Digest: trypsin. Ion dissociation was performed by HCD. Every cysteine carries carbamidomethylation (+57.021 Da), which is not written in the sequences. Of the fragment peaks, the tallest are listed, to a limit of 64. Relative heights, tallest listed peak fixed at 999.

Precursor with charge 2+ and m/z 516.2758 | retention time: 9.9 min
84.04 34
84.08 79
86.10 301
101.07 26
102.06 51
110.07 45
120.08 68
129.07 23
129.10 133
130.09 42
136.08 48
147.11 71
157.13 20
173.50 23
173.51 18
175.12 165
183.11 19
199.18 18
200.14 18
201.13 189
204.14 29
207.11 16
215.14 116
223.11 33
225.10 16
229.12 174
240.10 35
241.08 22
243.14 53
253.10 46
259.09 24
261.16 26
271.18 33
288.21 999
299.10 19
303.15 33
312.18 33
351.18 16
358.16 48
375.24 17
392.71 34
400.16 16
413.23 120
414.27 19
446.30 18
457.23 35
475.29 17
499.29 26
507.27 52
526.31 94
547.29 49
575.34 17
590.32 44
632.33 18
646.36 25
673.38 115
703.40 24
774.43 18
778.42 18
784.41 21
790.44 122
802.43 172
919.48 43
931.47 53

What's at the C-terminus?
It is lysine (K).

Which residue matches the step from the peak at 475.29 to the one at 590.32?
The match is aspartate (D): gap 115.03, residue mass 115.03.

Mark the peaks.
immonium E-H2O (84.04) | immonium K-NH3 (84.08) | immonium L/I (86.10) | a(1) (101.07) | immonium E (102.06) | y(1)-H2O (129.10) | y(1)-NH3 (130.09) | y(1) (147.11) | b(2)-H2O (240.10) | b(2)-NH3 (241.08) | y(2) (261.16) | y(4) (475.29) | prec-H2O^2+ (507.27) | y(5) (590.32) | y(6) (703.40) | y(7) (774.43)

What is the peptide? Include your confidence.
QEAIDTLNK, probability 98%
Apparently also in the isolation window: VEEFITHR (2+), giving y(1) (175.12) | b(2) (229.12) | y(2) (312.18) | b(3) (358.16) | y(3) (413.23) | y(4) (526.31) | y(5) (673.38) | y(6) (802.43) | y(7) (931.47)